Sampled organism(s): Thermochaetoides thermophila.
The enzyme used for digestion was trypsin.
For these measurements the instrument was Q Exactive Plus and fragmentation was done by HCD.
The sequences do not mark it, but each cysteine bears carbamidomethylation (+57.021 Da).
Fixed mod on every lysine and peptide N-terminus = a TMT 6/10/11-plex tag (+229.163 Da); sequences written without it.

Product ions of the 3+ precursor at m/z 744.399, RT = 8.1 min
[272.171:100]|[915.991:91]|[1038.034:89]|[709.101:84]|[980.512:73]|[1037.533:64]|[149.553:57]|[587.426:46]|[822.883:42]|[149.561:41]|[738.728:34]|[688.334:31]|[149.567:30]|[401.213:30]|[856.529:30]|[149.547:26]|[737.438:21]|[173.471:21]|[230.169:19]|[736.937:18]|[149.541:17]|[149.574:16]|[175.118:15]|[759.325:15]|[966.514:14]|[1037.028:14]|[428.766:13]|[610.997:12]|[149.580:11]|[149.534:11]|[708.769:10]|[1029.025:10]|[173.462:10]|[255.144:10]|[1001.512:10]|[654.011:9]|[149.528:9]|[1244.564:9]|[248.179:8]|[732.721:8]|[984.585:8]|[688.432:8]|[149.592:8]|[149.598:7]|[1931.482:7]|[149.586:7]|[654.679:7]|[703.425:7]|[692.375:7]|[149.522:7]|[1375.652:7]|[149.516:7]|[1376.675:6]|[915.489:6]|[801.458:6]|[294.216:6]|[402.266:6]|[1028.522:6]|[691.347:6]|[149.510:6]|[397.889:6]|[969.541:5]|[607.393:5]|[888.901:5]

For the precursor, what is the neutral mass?
That works out to 2230.175 Da: (m/z − 1.00728) × 3.

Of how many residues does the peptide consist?
14 residues long.

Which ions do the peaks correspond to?
- 175.118: y1
- 230.169: intact tag
- 255.144: y2-NH3
- 272.171: y2
- 294.216: b1 2+
- 401.213: y3
- 428.766: b4 2+
- 587.426: b1
- 607.393: b5 2+
- 688.334: y10 2+
- 736.937: b8 2+
- 737.438: b8 2+ isotope
- 738.728: precursor-NH3 3+
- 759.325: y6
- 801.458: b9 2+
- 822.883: y13 2+
- 856.529: b4
- 915.991: b11 2+
- 980.512: b12 2+
- 1375.652: y10

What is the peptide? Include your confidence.
KPGDKGSDENDEPR
How sure: 0.99
Lower-ranked matches: -

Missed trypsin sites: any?
Number missed: 1, directly after K5.

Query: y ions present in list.
y1, y2, y3, y6, y10 and y13.